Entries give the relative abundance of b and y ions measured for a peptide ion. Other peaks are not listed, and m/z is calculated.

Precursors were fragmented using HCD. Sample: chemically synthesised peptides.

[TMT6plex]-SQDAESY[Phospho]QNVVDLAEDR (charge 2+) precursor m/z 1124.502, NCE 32
'603.310': 100 "y(5)"; '560.288': 94 "b(3)"; '175.119': 55 "y(1)";
'760.367': 28 "b(5)"; '290.146': 27 "y(2)"; '718.337': 22 "y(6)";
'1645.694': 20 "b(12)"; '1688.716': 20 "y(14)"; '490.226': 18 "y(4)";
'817.405': 17 "y(7)"; '317.202': 16 "b(1)"; '631.325': 16 "b(4)";
'445.261': 14 "b(2)"; '1488.637': 14 "y(12)"; '1530.667': 12 "b(11)";
'419.188': 11 "y(3)"; '847.399': 10 "b(6)"; '1431.599': 10 "b(10)";
'1218.488': 9 "b(8)"; '1332.531': 9 "b(9)"; '1030.516': 8 "y(9)";
'916.473': 6 "y(8)"; '1158.575': 6 "y(10)"; '1090.429': 4 "b(7)";
'1803.743': 4 "y(15)"; '1758.778': 3 "b(13)"

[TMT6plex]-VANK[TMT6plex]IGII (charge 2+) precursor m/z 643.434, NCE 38
'521.345': 100 "b(6)^2"; '577.887': 71 "b(7)^2"; '436.292': 56 "b(4)^2";
'329.239': 47 "b(1)"; '492.834': 47 "b(5)^2"; '957.629': 30 "y(7)";
'400.276': 21 "b(2)"; '514.319': 11 "b(3)"; '886.592': 11 "y(6)";
'772.549': 6 "y(5)"; '245.186': 2 "y(2)"; '871.577': 2 "b(4)";
'132.102': 1 "y(1)"; '984.661': 1 "b(5)"

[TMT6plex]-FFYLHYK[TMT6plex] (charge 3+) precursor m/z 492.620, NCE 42
'524.307': 100 "b(2)"; '539.339': 93 "y(2)"; '687.370': 65 "b(3)";
'376.276': 59 "y(1)"; '377.239': 59 "b(1)"; '676.398': 16 "y(3)";
'338.703': 15 "y(3)^2"; '800.454': 15 "b(4)"; '789.482': 2 "y(4)";
'469.260': 1 "b(5)^2"

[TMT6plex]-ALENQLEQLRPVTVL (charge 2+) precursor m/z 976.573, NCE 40
'301.207': 100 "b(1)"; '785.435': 45 "b(5)"; '414.291': 44 "b(2)";
'543.334': 38 "b(3)"; '231.170': 27 "y(2)"; '657.377': 26 "b(4)";
'898.520': 17 "b(6)"; '1027.562': 16 "b(7)"; '1155.621': 10 "b(8)";
'684.440': 9 "y(6)"; '925.583': 9 "y(8)"; '1409.811': 8 "y(12)";
'1054.625': 7 "y(9)"; '1167.710': 7 "y(10)"; '1268.705': 6 "b(9)";
'528.339': 5 "y(5)"; '1295.768': 4 "y(11)"; '712.907': 3 "b(10)^2";
'1538.854': 3 "y(13)"; '705.409': 2 "y(12)^2"

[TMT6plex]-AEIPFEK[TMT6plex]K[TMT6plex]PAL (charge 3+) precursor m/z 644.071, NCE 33
'694.439': 100 "y(8)^2"; '543.334': 74 "b(3)"; '507.857': 72 "y(5)^2";
'430.250': 64 "b(2)"; '750.981': 28 "y(9)^2"; '301.207': 26 "b(1)";
'816.010': 23 "b(8)^2"; '300.192': 20 "y(3)"; '637.381': 20 "b(7)^2";
'815.503': 16 "y(10)^2"; '572.379': 13 "y(6)^2"; '657.450': 11 "y(4)";
'916.498': 10 "b(6)"; '787.455': 5 "b(5)"; '1014.708': 2 "y(5)";
'1387.871': 2 "y(8)"

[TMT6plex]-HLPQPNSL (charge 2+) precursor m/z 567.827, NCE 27
'705.424': 100 "b(4)"; '430.230': 54 "y(4)"; '480.313': 41 "b(2)";
'458.764': 24 "b(6)^2"; '502.280': 23 "b(7)^2"; '353.216': 21 "b(4)^2";
'655.341': 11 "y(6)"; '367.229': 9 "b(1)"; '219.134': 4 "y(2)";
'558.288': 3 "y(5)"; '916.520': 3 "b(6)"; '401.742': 2 "b(5)^2";
'577.366': 2 "b(3)"; '768.425': 2 "y(7)"

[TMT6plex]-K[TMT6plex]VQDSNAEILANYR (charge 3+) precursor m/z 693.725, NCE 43
'465.295': 100 "b(4)^2"; '665.872': 74 "b(8)^2"; '565.832': 69 "b(6)^2";
'175.119': 62 "y(1)"; '601.351': 42 "b(7)^2"; '294.218': 33 "b(1)^2";
'523.262': 24 "y(4)"; '636.346': 24 "y(5)"; '407.781': 23 "b(3)^2";
'749.430': 23 "y(6)"; '508.811': 21 "b(5)^2"; '1150.585': 18 "y(10)";
'338.182': 17 "y(2)"; '343.752': 16 "b(2)^2"; '452.225': 12 "y(3)";
'587.428': 11 "b(1)"; '949.510': 10 "y(8)"; '878.473': 9 "y(7)";
'722.414': 8 "b(9)^2"; '929.582': 5 "b(4)"; '1063.553': 4 "y(9)";
'1265.612': 4 "y(11)"; '686.497': 3 "b(2)"; '1130.657': 3 "b(6)";
'1330.737': 3 "b(8)"; '1393.671': 3 "y(12)"; '1492.739': 3 "y(13)";
'814.555': 2 "b(3)"; '1016.614': 2 "b(5)"; '1201.694': 2 "b(7)";
'778.956': 1 "b(10)^2"; '953.028': 1 "b(13)^2"

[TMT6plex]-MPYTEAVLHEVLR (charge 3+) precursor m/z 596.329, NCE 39
'653.373': 100 "y(5)"; '766.457': 78 "y(6)"; '361.211': 71 "b(1)";
'327.190': 68 "y(5)^2"; '851.417': 63 "b(5)"; '516.314': 59 "y(4)";
'922.454': 58 "b(6)"; '621.327': 47 "b(3)"; '175.119': 36 "y(1)";
'722.374': 31 "b(4)"; '387.271': 27 "y(3)"; '865.525': 22 "y(7)";
'1021.523': 22 "b(7)"; '936.562': 19 "y(8)"; '383.732': 14 "y(6)^2";
'458.263': 9 "b(2)"; '1065.605': 9 "y(9)"; '288.203': 8 "y(2)";
'1134.607': 7 "b(8)"; '1166.653': 6 "y(10)"; '468.785': 4 "y(8)^2";
'433.266': 3 "y(7)^2"; '713.888': 3 "y(12)^2"; '700.858': 2 "b(10)^2";
'1329.716': 2 "y(11)"

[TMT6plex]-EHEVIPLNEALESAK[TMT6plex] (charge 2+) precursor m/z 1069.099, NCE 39
'625.314': 100 "b(3)"; '724.383': 92 "b(4)"; '837.467': 56 "b(5)";
'1300.731': 49 "y(10)"; '359.213': 32 "b(1)"; '534.345': 30 "y(3)";
'376.276': 28 "y(1)"; '496.272': 28 "b(2)"; '663.387': 16 "y(4)";
'847.509': 14 "y(6)"; '447.313': 13 "y(2)"; '776.472': 11 "y(5)";
'1413.815': 8 "y(11)"; '976.551': 7 "y(7)"; '1090.594': 7 "y(8)";
'1047.604': 4 "b(7)"; '1161.646': 3 "b(8)"

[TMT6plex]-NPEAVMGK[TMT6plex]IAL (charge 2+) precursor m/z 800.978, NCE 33
'344.213': 100 "b(1)"; '699.913': 52 "b(9)^2"; '735.431': 51 "b(10)^2";
'1257.744': 50 "y(10)"; '643.371': 42 "b(8)^2"; '861.543': 19 "y(6)";
'740.414': 18 "b(5)"; '570.308': 17 "b(3)"; '730.502': 16 "y(5)";
'316.223': 15 "y(3)"; '641.346': 14 "b(4)"; '1031.648': 12 "y(8)";
'629.376': 11 "y(10)^2"; '871.455': 9 "b(6)"; '960.611': 9 "y(7)";
'441.266': 3 "b(2)"; '673.481': 3 "y(4)"; '928.476': 3 "b(7)";
'1160.691': 3 "y(9)"